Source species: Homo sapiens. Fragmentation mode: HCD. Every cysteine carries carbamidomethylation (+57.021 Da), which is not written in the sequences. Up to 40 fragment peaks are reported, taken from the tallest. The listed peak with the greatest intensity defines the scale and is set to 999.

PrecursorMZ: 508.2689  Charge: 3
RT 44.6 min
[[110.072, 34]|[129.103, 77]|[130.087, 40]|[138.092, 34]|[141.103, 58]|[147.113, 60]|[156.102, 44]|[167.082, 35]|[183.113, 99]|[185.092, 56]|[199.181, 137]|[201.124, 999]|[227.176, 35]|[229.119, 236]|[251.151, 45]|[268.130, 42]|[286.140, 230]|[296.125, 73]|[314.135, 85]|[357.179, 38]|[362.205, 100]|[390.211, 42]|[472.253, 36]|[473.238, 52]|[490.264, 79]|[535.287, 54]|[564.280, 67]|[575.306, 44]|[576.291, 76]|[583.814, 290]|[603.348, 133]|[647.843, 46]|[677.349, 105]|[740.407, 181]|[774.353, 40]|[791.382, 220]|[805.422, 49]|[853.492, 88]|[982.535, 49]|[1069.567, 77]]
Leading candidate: DLGAPSELHLQSQK (0.99)
Formula: C65H107N19O23 | Calculated monoisotopic mass: 1521.7787 Da | Precursor error: +4.0 ppm | Share of listed intensity explained: 79% | Protein match: Interleukin-27 receptor subunit alpha (IL27RA, Q6UWB1) | Measured neutral mass: 1521.785 Da | Order not fixed by the main ion series: D1-L2
Interpreted peaks: imm. H 110.072, y1-H2O 129.103, y1-NH3 130.087, y2(2+) 138.092, y1 147.113, int. PS-H2O 167.082, int. PS 185.092, a2 201.124, b2 229.119, int. LH 251.151, b3-H2O 268.130, b3 286.140, int. PSE-H2O 296.125, int. PSE 314.135, b4 357.179, y3 362.205, y4-H2O 472.253, y4-NH3 473.238, y4 490.264, y9(2+) 535.287, int. PSELH 564.280, y10-NH3(2+) 575.306, y10(2+) 583.814, y5 603.348, y12(2+) 647.843, y6 740.407, y7 853.492, y8 982.535, y9 1069.567